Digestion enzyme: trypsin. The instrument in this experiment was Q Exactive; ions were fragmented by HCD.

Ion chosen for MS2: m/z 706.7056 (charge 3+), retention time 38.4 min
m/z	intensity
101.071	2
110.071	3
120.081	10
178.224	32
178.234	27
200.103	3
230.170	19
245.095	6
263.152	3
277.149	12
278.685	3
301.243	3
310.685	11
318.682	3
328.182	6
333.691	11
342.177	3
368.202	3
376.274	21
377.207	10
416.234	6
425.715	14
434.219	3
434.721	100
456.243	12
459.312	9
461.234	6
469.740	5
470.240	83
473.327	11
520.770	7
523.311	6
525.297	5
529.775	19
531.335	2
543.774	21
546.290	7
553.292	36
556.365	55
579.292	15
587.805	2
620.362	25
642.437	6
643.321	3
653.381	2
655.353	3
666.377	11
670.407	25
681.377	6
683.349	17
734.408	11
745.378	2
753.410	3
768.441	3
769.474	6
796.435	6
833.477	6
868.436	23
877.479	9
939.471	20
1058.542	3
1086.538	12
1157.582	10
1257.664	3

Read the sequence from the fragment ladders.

The precursor sits at m/z 706.7056 with charge 3+, so the neutral mass is 2117.095 Da.

Beginning at water plus a proton (19.018), read the y ions from the C-terminus:
y1 376.274: +357.256 = K(+229.16)
y2 523.311: +147.037 = M(+15.99)
y3 620.362: +97.051 = P
y4 734.408: +114.046 = N
y5 833.477: +99.069 = V
From the final y ion to the whole peptide (MH+): 1284.63 = residues left unassigned

b ladder, read from the N-terminal end, beginning with a proton (1.007):
b? 416.234: +415.227 = tentatively W, or A + D, or E + G, after taking off the terminal +229.16, order unknown
b? 553.292: +137.058 = H
b? 666.377: +113.085 = L/I
b? 753.410: +87.033 = S
b? 868.436: +115.026 = D
b? 939.471: +71.035 = A
b? 1086.538: +147.067 = F
b? 1157.582: +71.044 = A

Across the two ladders, b 1157.582 to the complement of y 833.477: 128.05 = Q

Result: {415.227}HLSDAFAQVNPM[+15.9949]K[+229.1629], incomplete where a mass is shown. Read L as L or I.

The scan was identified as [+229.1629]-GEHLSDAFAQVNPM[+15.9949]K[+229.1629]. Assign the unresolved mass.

415.227 = [+229.1629]-GE (calculated 415.227)
Whole peptide: calculated 2117.098 Da, measured 2117.095.

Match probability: 99%
Labelled peaks:
imm(Q) 101.071
imm(H) 110.071
imm(F) 120.081
internal-AQ 200.103
whole tag 230.170
internal-PM[+15.9949] 245.095
b3++ 277.149
y3-CH4SO++ 278.685
y3++ 310.685
b4++ 333.691
internal-QVN 342.177
b5-H2O++ 368.202
y1 376.274
b5++ 377.207
b2 416.234
b6-H2O++ 425.715
b6++ 434.721
y2-CH4SO 459.312
b7-H2O++ 461.234
b7++ 470.240
y2 523.311
a3 525.297
b8++ 543.774
b3 553.292
y3-CH4SO 556.365
b9++ 579.292
y3 620.362
b10++ 643.321
b4 666.377
y4-CH4SO 670.407
y10++ 683.349
y4 734.408
b5 753.410
y5-CH4SO 769.474
y5 833.477
b6 868.436
b7 939.471
a8 1058.542
b8 1086.538
b9 1157.582